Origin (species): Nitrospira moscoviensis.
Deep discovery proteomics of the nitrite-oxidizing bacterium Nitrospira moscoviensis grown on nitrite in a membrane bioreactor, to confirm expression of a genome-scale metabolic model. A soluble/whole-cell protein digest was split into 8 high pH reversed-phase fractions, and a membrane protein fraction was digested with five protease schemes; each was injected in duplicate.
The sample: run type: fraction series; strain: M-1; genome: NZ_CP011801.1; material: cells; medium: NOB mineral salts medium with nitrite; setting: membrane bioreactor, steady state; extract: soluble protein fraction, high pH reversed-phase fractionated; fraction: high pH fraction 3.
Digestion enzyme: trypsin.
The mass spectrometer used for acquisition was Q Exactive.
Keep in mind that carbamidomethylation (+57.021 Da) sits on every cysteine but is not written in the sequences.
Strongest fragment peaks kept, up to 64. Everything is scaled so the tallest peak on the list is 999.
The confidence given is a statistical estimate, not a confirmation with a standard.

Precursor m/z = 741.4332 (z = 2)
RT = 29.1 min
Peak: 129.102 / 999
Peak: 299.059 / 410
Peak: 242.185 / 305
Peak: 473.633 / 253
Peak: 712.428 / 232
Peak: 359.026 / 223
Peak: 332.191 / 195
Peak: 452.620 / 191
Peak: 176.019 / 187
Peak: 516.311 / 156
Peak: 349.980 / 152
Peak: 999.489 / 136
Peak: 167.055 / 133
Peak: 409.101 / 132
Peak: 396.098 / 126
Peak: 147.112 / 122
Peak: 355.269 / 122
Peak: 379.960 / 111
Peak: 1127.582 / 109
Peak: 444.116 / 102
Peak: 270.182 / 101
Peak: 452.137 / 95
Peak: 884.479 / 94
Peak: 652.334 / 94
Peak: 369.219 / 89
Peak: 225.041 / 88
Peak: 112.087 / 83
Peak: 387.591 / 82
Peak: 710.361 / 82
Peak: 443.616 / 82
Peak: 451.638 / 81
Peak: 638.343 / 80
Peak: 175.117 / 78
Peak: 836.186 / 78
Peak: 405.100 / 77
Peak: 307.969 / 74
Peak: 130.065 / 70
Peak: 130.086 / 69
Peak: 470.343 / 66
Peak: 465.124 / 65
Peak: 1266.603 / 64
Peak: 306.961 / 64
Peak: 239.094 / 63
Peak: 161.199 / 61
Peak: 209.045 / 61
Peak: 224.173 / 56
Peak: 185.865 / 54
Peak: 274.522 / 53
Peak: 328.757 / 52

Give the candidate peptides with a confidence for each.
IKIKDGDPVALGQK (prob. 99%)

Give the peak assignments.
y1-H2O = 129.102; y1-NH3 = 130.086; y1 = 147.112; b2-H2O = 224.173; b2 = 242.185; y3 = 332.191; b3 = 355.269; y5 = 516.311; y7 = 712.428; y9 = 884.479